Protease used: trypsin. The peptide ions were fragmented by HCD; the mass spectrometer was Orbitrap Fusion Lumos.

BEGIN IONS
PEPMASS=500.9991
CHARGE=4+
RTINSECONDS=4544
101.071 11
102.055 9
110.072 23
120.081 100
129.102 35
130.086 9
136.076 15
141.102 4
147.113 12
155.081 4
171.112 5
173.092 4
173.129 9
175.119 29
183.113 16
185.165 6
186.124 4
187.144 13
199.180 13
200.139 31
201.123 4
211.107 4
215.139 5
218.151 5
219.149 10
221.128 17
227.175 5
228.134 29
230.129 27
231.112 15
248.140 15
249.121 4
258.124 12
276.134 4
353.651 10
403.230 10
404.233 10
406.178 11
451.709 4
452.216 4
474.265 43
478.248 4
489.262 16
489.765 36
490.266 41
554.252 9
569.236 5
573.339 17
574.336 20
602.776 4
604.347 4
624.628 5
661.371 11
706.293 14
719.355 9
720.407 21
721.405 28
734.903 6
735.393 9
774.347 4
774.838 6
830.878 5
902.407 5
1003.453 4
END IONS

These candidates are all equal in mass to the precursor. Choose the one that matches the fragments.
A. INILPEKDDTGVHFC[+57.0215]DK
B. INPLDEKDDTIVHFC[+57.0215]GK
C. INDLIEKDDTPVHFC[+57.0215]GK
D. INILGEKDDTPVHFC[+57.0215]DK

D, sequence INILGEKDDTPVHFC[+57.0215]DK.

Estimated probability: 99%
Ion assignments: 147.113 y1 | 569.236 y4 | 706.293 y5 | 353.651 y5^2 | 902.407 y7 | 451.709 y7^2 | 1003.453 y8 | 774.347 y13^2 | 830.878 y14^2 | 554.252 y14^3 | 228.134 b2 | 478.248 b13^3 | 129.102 y1-18 | 130.086 y1-17 | 211.107 b2-17 | 200.139 a2 | 102.055 immonium E | 110.072 immonium H | 120.081 immonium F